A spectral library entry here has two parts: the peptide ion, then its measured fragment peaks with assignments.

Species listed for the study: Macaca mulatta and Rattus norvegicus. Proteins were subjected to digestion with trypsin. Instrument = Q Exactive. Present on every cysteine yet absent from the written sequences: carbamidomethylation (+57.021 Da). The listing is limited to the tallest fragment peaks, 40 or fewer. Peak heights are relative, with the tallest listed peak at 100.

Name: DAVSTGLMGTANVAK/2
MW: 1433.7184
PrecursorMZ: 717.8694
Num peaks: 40
101.071 14
102.055 22
110.071 43
120.081 24
129.102 100 y1-H2O
130.086 15 y1-NH3
136.076 30
137.009 11
147.112 23 y1
155.081 11
159.077 25 a2
169.097 9
173.092 12
173.128 12
175.119 30
187.071 48 b2
201.123 12 y2-NH3
213.087 10
218.149 14 y2
240.133 22
258.145 16 a3
278.113 10
286.138 20 b3
322.156 17
323.158 20
350.147 14
550.299 9
559.354 10
660.365 42 y7
669.341 19
687.409 13
758.452 13
791.404 34 y8
847.426 12
886.510 19
961.508 21 y10
1001.531 12
1062.550 17 y11
1098.593 46
1149.596 26 y12
Reliability: 0.99

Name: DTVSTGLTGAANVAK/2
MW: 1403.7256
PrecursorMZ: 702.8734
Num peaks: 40
101.071 17
102.055 20
110.071 13
129.102 100 y1-H2O
130.086 17 y1-NH3
136.076 14
147.113 27 y1
171.076 12
175.119 26
189.087 22 a2
199.071 27 b2-H2O
200.139 12 y2-H2O
213.159 11
217.081 35 b2
218.149 12 y2
226.118 13
270.144 19
298.139 47 b3-H2O
316.150 12 b3
329.183 12 int GLTG
414.032 11
415.035 47
416.034 84
431.259 16 y4
444.278 15
502.297 14 y5
515.101 24
545.283 30
630.358 40 y7
686.350 11
717.401 13
728.431 23
729.417 11
731.403 61 y8
844.492 18 y9
890.961 13
901.507 47 y10
991.463 13
1002.561 23 y11
1089.581 55 y12
Reliability: 0.99

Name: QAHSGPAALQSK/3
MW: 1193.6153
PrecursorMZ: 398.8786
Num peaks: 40
84.045 37 imm Q-NH3
84.081 100 imm K-NH3
86.097 61 imm L/I
101.071 21 a1
102.055 12
110.071 33 imm H
120.081 27
129.102 99 y1-H2O
130.086 27 y1-NH3
136.075 13
137.009 13
147.112 37 y1
157.133 9 int AL-CO
175.119 21
184.073 13
185.128 7 int AL
218.149 8
234.144 25 y2
240.133 10 int PAA
242.149 9 int LQ
257.137 10
267.126 15
272.171 10
301.187 9
320.132 9 b3-NH3
344.191 18 y3-H2O
345.175 21 y3-NH3
362.203 15 y3
407.165 8 b4-NH3
446.176 17
463.203 15 b5-H2O
464.187 35 b5-NH3
475.286 25 y4
481.209 13 b5
499.260 8
546.323 34 y5
598.328 14
617.361 23 y6
632.276 14 b7-NH3
828.436 9
Reliability: 0.99

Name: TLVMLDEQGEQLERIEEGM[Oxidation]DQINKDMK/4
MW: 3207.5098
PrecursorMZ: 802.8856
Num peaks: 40
229.117 18 int LD
231.115 48 int VM
237.134 19
243.143 16 int NK
245.076 24 int DE
245.129 19 int ML
269.184 15
278.151 82 y2
314.205 100 b3
342.211 22
360.157 31 int MLD
373.132 17 int DEQ
393.176 17 y3
445.245 18 b4
635.310 22 y5
748.403 16 y6
785.491 50
785.990 53
794.495 83
863.396 18
876.453 26 y7
884.396 15 y22 3+
922.085 26 y23 3+
926.428 15 y15 2+
982.970 18 y16 2+
1077.571 16
1085.022 23
1085.509 56
1108.033 25 y19-CH4SO 2+
1122.634 22
1131.521 23 y19-NH3 2+
1140.029 53 y19 2+
1187.527 17
1195.543 32 y10
1204.056 17 y20 2+
1204.577 20
1294.597 20
1326.093 29 y22 2+
1350.642 14
1383.136 22
Reliability: 0.99